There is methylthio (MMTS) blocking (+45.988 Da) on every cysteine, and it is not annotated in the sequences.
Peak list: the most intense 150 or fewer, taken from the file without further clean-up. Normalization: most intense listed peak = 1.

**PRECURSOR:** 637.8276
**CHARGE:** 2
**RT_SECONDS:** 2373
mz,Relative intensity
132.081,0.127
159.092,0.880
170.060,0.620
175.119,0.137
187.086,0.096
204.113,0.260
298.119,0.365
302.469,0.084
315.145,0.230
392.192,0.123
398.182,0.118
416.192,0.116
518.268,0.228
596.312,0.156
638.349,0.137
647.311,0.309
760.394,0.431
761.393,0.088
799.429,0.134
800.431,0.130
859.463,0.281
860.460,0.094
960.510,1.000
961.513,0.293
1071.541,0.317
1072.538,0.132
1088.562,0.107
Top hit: WQTVIEQNTR
ID confidence: 0.99
Modified residues: none
Elemental formula: C55H87N17O18
Calculated monoisotopic mass: 1273.6415 Da
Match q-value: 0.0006
Species: Caenorhabditis elegans
What each peak is:
175.119  y_1
518.268  y_4
647.311  y_5
760.394  y_6
859.463  y_7
960.510  y_8
1088.562  y_9
315.145  b_2
416.192  b_3
1071.541  y_9-NH3
298.119  b_2-NH3
398.182  b_3-H2O
159.092  imm(W)
761.393  y_6 isotope
860.460  y_7 isotope
961.513  y_8 isotope
1072.538  y_9-NH3 isotope

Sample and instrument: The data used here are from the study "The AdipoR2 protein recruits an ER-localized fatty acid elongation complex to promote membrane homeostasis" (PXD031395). Organisms in this study: Caenorhabditis elegans and Homo sapiens. Conditions of this sample: material: whole worms; extract: anti-HA immunoprecipitate; method: Q Exactive HF, HCD. Digestion protease: trypsin. Fragmentation used: HCD.